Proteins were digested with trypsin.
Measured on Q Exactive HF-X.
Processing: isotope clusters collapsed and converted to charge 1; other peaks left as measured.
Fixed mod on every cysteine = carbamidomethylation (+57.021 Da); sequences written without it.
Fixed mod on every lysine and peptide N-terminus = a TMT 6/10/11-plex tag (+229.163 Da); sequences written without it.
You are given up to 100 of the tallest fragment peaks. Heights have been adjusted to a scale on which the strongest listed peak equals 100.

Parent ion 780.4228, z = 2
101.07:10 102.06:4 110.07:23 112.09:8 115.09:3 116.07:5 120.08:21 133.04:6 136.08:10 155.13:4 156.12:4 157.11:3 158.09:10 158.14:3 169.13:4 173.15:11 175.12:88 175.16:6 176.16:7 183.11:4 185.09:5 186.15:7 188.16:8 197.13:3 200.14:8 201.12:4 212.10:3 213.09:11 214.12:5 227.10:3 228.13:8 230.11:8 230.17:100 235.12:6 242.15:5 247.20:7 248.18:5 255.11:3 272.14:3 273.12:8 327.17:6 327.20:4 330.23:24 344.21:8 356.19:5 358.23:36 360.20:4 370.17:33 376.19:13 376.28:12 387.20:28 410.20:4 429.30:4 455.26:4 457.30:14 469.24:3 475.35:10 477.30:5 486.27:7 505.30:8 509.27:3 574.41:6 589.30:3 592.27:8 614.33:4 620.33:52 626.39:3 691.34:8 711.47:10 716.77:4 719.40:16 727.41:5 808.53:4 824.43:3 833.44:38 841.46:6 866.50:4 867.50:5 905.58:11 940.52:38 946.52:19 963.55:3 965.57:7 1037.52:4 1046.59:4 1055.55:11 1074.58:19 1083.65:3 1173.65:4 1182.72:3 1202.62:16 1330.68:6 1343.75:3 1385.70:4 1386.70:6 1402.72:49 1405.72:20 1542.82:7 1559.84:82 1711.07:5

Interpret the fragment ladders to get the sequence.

The precursor's neutral mass is 1558.831 Da, given m/z 780.4228 and charge 2+.

y-ion series, C-terminus onward, starting at 19.018 (water plus a proton):
y1 175.12: +156.10 = R
y3 387.20: +212.08 = possibly D + P
y4 486.27: +99.07 = V
y5 614.33: +128.06 = Q
y6 727.41: +113.08 = L/I
y7 841.46: +114.05 = N
y8 940.52: +99.06 = V
y9 1055.55: +115.03 = D
y10 1202.62: +147.07 = F
Intact peptide (MH+) less the final y ion: 357.22 = Q with the terminal +229.16

b series, read from the N-terminus, beginning at a proton (1.007):
b1 358.23: +357.22 = Q with the terminal +229.16
b2 505.30: +147.07 = F
b3 620.33: +115.03 = D
b4 719.40: +99.07 = V
b5 833.44: +114.04 = N
b6 946.52: +113.08 = L/I
b7 1074.58: +128.06 = Q
b8 1173.65: +99.07 = V
What is left from the last b ion to MH+ less water: 368.18 = a gap of unknown composition

Together the steps give QFDVNLQV(212.08 Da)R, with each open stretch written as its mass. Mass does not tell L from I, so L stands for either.

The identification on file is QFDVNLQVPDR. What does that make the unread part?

The gap of 212.08 is PD, calculated 212.080.
Calculated mass 1558.831 Da; observed 1558.831 Da.

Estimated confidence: almost certain
Peak assignments: 101.07 Q immonium; 112.09 R-NH3 immonium; 120.08 F immonium; 157.11 y1-H2O; 158.09 y1-NH3; 169.13 int(VP-CO); 175.12 y1; 185.09 int(PD-CO); 197.13 int(VP); 200.14 int(NL-CO); 213.09 int(PD); 214.12 int(VN); 228.13 int(NL); 230.17 whole tag; 242.15 int(LQ); 272.14 y2-H2O; 273.12 y2-NH3; 327.20 int(VNL); 330.23 a1; 356.19 int(NLQ); 358.23 b1; 370.17 y3-NH3; 387.20 y3; 455.26 int(VNLQ); 469.24 y4-NH3; 477.30 a2; 486.27 y4; 505.30 b2; 614.33 y5; 620.33 b3; 719.40 b4; 727.41 y6; 824.43 y7-NH3; 833.44 b5; 841.46 y7; 940.52 y8; 946.52 b6; 1046.59 a7; 1055.55 y9; 1074.58 b7; 1173.65 b8; 1202.62 y10; 1559.84 prec